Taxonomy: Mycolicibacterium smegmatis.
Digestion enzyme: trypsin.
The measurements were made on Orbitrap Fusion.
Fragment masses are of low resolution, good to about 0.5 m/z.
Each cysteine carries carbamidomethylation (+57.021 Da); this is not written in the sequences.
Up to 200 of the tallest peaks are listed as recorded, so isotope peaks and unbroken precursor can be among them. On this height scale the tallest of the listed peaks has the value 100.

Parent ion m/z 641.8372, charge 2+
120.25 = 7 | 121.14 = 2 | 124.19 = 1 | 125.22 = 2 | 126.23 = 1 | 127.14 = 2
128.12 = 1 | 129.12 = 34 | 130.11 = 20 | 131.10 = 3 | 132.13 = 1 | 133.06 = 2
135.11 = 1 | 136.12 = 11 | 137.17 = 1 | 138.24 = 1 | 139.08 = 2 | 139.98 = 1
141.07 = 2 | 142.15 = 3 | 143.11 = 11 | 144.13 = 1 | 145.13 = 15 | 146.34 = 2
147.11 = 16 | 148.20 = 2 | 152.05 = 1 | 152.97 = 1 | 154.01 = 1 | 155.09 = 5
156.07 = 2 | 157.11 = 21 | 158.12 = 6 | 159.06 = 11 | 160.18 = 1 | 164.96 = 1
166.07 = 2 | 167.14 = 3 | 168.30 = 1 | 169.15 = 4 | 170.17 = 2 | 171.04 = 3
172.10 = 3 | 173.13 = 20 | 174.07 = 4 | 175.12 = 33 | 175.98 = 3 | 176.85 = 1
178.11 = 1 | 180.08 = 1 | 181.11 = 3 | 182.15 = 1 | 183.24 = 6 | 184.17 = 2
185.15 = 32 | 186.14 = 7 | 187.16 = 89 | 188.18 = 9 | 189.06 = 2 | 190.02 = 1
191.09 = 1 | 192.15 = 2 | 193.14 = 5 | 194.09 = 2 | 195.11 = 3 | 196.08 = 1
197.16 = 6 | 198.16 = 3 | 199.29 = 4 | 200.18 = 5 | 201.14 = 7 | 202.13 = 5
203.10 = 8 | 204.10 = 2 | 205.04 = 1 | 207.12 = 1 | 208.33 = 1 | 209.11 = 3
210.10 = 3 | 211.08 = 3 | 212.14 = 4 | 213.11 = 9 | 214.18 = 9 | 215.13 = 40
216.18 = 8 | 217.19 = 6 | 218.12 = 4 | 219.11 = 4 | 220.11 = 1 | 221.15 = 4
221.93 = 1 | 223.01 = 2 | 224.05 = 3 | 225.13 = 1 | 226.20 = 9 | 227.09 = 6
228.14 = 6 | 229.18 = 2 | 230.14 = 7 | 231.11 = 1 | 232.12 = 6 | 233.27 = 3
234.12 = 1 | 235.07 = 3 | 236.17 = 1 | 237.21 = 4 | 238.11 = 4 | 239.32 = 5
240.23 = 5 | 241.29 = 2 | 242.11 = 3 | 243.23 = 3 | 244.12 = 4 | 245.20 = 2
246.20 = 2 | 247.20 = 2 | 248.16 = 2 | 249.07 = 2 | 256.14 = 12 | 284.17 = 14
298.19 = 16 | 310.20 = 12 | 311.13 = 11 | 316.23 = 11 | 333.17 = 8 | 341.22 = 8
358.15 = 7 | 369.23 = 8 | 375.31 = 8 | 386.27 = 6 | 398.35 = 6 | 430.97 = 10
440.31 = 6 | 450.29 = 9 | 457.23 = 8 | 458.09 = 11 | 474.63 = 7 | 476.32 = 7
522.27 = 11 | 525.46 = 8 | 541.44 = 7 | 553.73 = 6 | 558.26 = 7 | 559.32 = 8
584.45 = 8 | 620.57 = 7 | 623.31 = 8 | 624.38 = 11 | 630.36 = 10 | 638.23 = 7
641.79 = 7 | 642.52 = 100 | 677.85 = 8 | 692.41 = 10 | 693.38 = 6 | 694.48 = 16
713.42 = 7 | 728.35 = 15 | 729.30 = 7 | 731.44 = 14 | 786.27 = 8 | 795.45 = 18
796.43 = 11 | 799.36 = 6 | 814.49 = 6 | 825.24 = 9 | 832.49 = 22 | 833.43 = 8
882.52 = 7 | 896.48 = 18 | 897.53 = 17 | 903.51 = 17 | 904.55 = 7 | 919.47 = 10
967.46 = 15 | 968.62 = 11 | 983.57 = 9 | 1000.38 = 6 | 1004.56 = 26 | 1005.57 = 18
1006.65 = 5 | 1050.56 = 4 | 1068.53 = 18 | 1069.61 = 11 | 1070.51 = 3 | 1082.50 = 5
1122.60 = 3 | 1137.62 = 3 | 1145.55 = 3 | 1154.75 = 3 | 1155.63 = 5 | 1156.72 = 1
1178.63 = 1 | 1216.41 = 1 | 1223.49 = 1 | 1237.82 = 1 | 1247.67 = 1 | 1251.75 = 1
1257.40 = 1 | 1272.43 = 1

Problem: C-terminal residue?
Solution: Arginine (R).

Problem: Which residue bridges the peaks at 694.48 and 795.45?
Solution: Subtraction gives 100.97, which matches the residue mass of threonine (T) (101.05).

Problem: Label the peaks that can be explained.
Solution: y1-H2O 157.11, y1 175.12, a2 187.16, b2-H2O 197.16, b2 215.13, y2-H2O 244.12, b3-H2O 298.19, b3 316.23, b4-H2O 369.23, y3 375.31, y4 476.32, y5 623.31, y6 694.48, y7 795.45, y7 iso1 796.43, y8 896.48, y9 967.46, y9 iso1 968.62, y10-H2O 1050.56, y10 1068.53, y10 iso1 1069.61

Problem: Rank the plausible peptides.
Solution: TLTATTAM[Oxidation]TLSR
How sure: confident
Other contenders: nothing close

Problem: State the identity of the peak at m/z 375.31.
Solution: The m/z 375.31 peak is y3, meaning the last 3 residues (LSR), charge 1+.

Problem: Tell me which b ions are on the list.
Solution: b2 and b3.

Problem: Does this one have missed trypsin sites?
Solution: There are none.